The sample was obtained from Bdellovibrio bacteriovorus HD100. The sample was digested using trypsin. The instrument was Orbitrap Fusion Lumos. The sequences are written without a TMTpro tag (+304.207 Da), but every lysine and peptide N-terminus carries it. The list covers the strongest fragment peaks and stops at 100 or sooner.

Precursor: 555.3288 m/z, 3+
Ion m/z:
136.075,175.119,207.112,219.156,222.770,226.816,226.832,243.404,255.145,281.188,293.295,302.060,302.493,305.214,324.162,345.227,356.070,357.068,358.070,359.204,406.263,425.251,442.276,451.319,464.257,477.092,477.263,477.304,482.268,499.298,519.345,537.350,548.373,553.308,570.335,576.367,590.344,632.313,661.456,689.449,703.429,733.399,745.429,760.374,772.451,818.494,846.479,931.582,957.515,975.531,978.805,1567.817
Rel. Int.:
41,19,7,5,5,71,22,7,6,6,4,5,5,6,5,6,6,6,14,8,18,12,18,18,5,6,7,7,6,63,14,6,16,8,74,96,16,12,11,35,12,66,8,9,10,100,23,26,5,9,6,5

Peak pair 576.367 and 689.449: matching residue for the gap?
Subtraction gives 113.082, which matches the residue mass of leucine or isoleucine (L/I) (113.084).

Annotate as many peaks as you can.
y1 +R 175.119
y3 +GL 345.227
y4 +P 442.276
y5 +G 499.298
y6 +A 570.335
y7 +Y 733.399
y8 +L 846.479
y9 +E 975.531
b1 +T 406.263
b2 +L 519.345
b3 +G 576.367
b4 +I 689.449
b5 +E 818.494
b6 +L 931.582
y4-NH3 425.251
y5-NH3 482.268
y6-NH3 553.308
y9-H2O 957.515
a3 548.373
a4 661.456
immonium Y 136.075
intact tag 305.214

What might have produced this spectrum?
TLGIELYAGPGLR [firm]

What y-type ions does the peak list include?
y1, y3, y4, y5, y6, y7, y8 and y9.

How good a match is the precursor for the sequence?
The calculated m/z comes out at 555.3283, for an error of +1.0 ppm.

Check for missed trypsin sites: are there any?
No missed sites.

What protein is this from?
Outer membrane protein beta-barrel domain-containing protein (Bd3043, Q6MIV4), residues 90 to 102.